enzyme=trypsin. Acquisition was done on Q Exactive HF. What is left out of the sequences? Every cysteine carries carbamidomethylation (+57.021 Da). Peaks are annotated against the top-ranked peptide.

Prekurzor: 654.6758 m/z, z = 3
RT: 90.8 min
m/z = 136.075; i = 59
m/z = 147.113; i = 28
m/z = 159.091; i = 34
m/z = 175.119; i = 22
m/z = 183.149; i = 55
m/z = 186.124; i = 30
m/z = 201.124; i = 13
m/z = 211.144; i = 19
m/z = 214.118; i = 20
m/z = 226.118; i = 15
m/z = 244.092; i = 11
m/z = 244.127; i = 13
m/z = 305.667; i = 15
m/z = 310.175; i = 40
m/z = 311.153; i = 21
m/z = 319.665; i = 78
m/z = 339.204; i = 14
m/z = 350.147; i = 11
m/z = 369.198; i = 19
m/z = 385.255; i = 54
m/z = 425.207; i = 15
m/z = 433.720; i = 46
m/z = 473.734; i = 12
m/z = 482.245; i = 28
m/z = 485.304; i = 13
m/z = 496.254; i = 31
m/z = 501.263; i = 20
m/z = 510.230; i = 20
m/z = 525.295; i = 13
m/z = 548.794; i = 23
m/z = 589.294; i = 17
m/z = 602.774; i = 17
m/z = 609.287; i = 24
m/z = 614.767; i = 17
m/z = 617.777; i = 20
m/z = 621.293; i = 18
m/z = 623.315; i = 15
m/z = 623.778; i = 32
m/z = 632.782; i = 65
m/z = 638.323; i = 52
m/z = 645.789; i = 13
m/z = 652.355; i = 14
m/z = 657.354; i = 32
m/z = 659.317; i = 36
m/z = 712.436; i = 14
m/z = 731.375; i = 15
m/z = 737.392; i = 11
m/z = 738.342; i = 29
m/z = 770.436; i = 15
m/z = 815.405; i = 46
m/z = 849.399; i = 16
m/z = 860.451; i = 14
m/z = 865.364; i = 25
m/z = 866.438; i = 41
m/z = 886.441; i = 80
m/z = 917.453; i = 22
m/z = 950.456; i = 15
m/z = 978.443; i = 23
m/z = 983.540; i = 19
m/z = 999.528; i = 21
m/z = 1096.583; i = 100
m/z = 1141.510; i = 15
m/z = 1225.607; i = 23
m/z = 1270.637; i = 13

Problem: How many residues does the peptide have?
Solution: The peptide has 17 residues.

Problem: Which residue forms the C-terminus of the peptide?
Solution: K (lysine).

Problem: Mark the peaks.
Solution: 147.11 (y1 +K), 310.18 (y2 +Y), 496.25 (y3 +W), 659.32 (y4 +Y), 815.41 (y6 +GV), 886.44 (y7 +A), 999.53 (y8 +I), 1096.58 (y9 +P), 548.79 (y9^2), 1225.61 (y10 +E), 731.38 (y12^2 +HV), 917.45 (y16^2), 244.13 (b2 +KD), 501.26 (b5 +GSL), 638.32 (b6 +H), 319.67 (b6^2), 737.39 (b7 +V), 369.20 (b7^2), 866.44 (b8 +E), 433.72 (b8^2), 482.25 (b9^2 +P), 652.36 (b13^2), 226.12 (b2-H2O), 621.29 (b6-NH3), 311.15 (b6-NH3^2), 849.40 (b8-NH3), 425.21 (b8-NH3^2), 473.73 (b9-NH3^2), 183.15 (PI-CO internal), 201.12 (SL internal), 211.14 (PI internal), 339.20 (PIAG internal), 350.15 (YW internal), 136.08 (imm Y), 159.09 (imm W)

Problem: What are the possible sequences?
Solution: KDGSLHVEPIAGVYWYK
Confidence: 99%
Not ruled out: nothing close

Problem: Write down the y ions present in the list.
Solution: y1, y2, y3, y4, y6, y7, y8, y9, y10, y12 and y16.

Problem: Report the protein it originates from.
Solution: Oligopeptide ABC transporter (Binding lipoprotein) (BATR1942_03350, A0ABM5LUU7), residues 288 to 304.